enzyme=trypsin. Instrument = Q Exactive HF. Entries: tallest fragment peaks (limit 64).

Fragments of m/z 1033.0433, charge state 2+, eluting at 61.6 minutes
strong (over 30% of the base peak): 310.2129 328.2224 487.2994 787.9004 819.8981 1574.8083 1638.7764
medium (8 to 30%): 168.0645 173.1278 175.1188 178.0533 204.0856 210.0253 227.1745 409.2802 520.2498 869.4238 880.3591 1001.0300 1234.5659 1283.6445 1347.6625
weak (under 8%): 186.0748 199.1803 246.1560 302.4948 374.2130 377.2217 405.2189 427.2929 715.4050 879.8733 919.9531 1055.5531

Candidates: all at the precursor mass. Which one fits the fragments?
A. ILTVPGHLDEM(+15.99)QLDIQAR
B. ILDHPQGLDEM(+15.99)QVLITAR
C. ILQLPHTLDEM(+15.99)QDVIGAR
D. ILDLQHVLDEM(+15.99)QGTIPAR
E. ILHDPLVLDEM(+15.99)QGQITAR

Option A, ILTVPGHLDEM(+15.99)QLDIQAR. The matched b and y ions number 14 for A, 4 for B, 4 for C, 4 for D and 4 for E.

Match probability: 0.99
Explained peaks:
ion	m/z
y1	175.1188
y2	246.1560
y3	374.2130
y4	487.2994
y6	715.4050
y10	1234.5659
y11	1347.6625
y14	1638.7764
y14^2	819.8981
y15^2	869.4238
y16^2	919.9531
b2	227.1745
b3	328.2224
b4	427.2929
y14-CH4SO^2	787.9004
b3-H2O	310.2129
b4-H2O	409.2802
a2	199.1803
internal PGHLD	520.2498